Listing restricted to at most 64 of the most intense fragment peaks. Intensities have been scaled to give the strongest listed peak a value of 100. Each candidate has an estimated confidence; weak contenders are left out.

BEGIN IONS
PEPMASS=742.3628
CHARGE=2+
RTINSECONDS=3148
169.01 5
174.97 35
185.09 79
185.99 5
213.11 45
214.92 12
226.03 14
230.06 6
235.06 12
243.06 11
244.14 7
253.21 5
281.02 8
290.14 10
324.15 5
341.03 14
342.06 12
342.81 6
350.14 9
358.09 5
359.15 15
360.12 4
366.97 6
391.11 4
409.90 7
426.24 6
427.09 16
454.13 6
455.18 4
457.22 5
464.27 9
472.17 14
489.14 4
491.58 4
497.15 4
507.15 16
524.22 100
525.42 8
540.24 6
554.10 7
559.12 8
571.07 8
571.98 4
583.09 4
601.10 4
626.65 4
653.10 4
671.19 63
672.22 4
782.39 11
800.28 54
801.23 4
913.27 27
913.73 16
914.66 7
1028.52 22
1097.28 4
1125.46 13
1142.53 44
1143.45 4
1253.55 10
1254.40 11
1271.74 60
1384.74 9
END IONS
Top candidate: VLENDLEFPHDR (confidence 0.99)
Modifications: none; Chemical formula: C65H98N18O22; Theoretical neutral mass: 1482.7103 Da; Intensity explained: 71%; Bond coverage: 11 of 11; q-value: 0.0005; Measured neutral mass: 1482.711 Da; Order not fixed by the main ion series: none
Annotation: 174.97 (y1 +R), 290.14 (y2 +D), 427.09 (y3 +H), 524.22 (y4 +P), 671.19 (y5 +F), 800.28 (y6 +E), 913.27 (y7 +L), 457.22 (y7^2), 1028.52 (y8 +D), 1142.53 (y9 +N), 1271.74 (y10 +E), 1384.74 (y11 +L), 213.11 (b2 +VL), 571.07 (b5 +END), 507.15 (y4-17), 782.39 (y6-18), 1125.46 (y9-17), 1253.55 (y10-18), 1254.40 (y10-17), 324.15 (b3-18), 554.10 (b5-17), 185.09 (a2), 525.42 (y4 isotope), 571.98 (b5 isotope), 672.22 (y5 isotope), 801.23 (y6 isotope), 1143.45 (y9 isotope)

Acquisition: The origin of the sample is Arabidopsis thaliana. The sample: material: inflorescence. The proteins were cleaved with trypsin. The spectra come from Orbitrap Fusion, and fragmentation was by HCD. MS2 resolution: low (0.5 m/z tolerance).